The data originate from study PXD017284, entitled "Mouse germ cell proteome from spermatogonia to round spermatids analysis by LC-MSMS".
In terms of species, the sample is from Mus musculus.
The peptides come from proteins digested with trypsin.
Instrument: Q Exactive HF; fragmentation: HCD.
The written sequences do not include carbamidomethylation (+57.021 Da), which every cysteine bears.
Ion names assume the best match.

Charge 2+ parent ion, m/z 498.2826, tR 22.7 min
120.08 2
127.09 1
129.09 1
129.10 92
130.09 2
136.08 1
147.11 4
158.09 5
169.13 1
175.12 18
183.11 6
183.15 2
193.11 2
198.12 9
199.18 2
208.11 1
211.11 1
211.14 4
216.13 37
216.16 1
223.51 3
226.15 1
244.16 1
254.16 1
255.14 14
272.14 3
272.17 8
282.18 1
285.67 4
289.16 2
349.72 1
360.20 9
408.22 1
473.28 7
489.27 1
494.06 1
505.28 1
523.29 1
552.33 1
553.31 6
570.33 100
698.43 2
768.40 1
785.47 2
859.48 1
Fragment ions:
y1+	175.12
y2+	289.16
y3+	360.20
y4+	473.28
y5+	570.33
y5++	285.67
y6+	698.43
y6++	349.72
y7+	785.47
b2+	211.11
b5+	523.29
y1-NH3+	158.09
y2-NH3+	272.14
y5-NH3+	553.31
b4-H2O+	408.22
b5-H2O+	505.28
a2+	183.11
parent-H2O++	489.27
int(PL-CO)	183.15
int(SK-H2O)	198.12
int(PL)	211.14
int(SK)	216.13
int(KP)	226.15
int(PLA)	282.18
Peptide call: (-17.03)-QVSKPLANR (confident)
Mods: cyclisation to pyroglutamate on the N-terminus | Elemental formula: C43H74N14O13 | Error: -5.3 ppm | Explained intensity: 61% | Bonds covered: 7 of 8 | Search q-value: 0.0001 | From protein: Optic atrophy 3 protein homolog (Opa3, Q505D7) | Position in protein: 18-26 | Organism: Mus musculus | Neutral mass: 994.551 Da | Order not shown by the fragments: Q1-V2